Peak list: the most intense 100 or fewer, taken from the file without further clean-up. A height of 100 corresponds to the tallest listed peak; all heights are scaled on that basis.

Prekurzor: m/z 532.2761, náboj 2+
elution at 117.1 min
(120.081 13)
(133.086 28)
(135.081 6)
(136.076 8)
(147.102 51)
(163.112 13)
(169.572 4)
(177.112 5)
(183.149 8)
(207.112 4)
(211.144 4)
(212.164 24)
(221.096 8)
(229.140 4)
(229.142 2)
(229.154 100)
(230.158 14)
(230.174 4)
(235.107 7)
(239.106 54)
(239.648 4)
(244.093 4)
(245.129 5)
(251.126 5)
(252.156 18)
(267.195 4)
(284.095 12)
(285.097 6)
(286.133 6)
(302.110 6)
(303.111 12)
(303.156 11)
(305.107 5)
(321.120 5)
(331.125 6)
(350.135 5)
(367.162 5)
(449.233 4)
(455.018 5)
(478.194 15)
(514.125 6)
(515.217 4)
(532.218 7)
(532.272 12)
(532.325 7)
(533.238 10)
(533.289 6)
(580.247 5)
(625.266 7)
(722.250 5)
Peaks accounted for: 229.154 y2, 478.194 b4, 230.158 y2 13C, 120.081 immonium F, 235.107 b2, 625.266 b5, 331.125 int SDQ, 350.135 b3, 211.144 y2-H2O, 207.112 a2
Peptide matches:
  FSDQFPLPL (99%)
PTMs: none
Molecular formula: C52H74N10O14
Calculated monoisotopic mass: 1062.5386 Da
Mass error: -0.9 ppm
Intensity explained: 31%
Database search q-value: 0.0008
Protein's organism: Homo sapiens
Termini: one end was not made by the enzyme
Residues the ladder does not order: F1-S2, P6-L7, P8-L9

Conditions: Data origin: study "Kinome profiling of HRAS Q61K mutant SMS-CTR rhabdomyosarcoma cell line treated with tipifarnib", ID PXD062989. Species of origin: Homo sapiens. Study of adaptive kinome responses to the farnesyltransferase inhibitor tipifarnib in an HRAS Q61K mutant fusion-negative rhabdomyosarcoma cell line. Cells were exposed to 100 nM tipifarnib for 24 or 48 hours, and active kinases were captured by multiplexed kinase inhibitor beads for LC-MS profiling. Conditions of this sample: strain: SMS-CTR; material: rhabdomyosarcoma cell line; genotype: HRAS Q61K mutant; extract: multiplexed kinase inhibitor bead enrichment. The protein sample was treated with trypsin for digestion. Instrument: Q Exactive HF, HCD.